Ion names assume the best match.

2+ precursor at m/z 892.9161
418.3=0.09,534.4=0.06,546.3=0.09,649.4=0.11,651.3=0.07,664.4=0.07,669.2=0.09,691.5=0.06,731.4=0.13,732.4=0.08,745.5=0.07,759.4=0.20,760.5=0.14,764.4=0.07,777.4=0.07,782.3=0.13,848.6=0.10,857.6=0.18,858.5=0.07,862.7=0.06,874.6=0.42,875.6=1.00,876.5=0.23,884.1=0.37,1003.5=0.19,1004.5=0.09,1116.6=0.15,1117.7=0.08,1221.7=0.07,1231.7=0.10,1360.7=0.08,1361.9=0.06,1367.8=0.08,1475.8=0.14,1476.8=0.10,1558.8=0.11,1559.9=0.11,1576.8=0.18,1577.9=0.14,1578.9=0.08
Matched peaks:
- 418.3: y4
- 546.3: y5
- 760.5: y7
- 874.6: y8
- 1003.5: y9
- 1116.6: y10
- 1231.7: y11
- 1360.7: y12
- 1475.8: y13
- 1576.8: y14
- 857.6: y15++
- 669.2: b6
- 782.3: b7
- 1367.8: b12
- 1558.8: y14-H2O
- 848.6: y15-H2O++
- 651.3: b6-H2O
- 764.4: b7-H2O
- 1221.7: b11-H2O
- 884.1: precursor-H2O++
- 1004.5: y9 isotope
- 1117.7: y10 isotope
- 1361.9: y12 isotope
- 1476.8: y13 isotope
- 1559.9: y14-H2O isotope
- 1577.9: y14 isotope
Possible peptides:
#1 AHTDEDIENTIQAAEK 0.99
Formula: C73H117N21O31
Mass error: -2.7 ppm
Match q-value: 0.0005
Cleavage: one end was not made by the enzyme
Order not fixed by the main ion series: T10-I11, A13-K16

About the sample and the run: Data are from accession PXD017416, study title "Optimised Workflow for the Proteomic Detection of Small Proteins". Sample from Bacillus subtilis subsp. subtilis str. 168. Conditions of this sample: strain: 168 trp+; material: cells (intracellular proteins); extract: Lys-C digest; method: LTQ Orbitrap Elite, CID. Fragmentation method: CID. Fragments were measured at unit resolution, so match them within 0.5 m/z.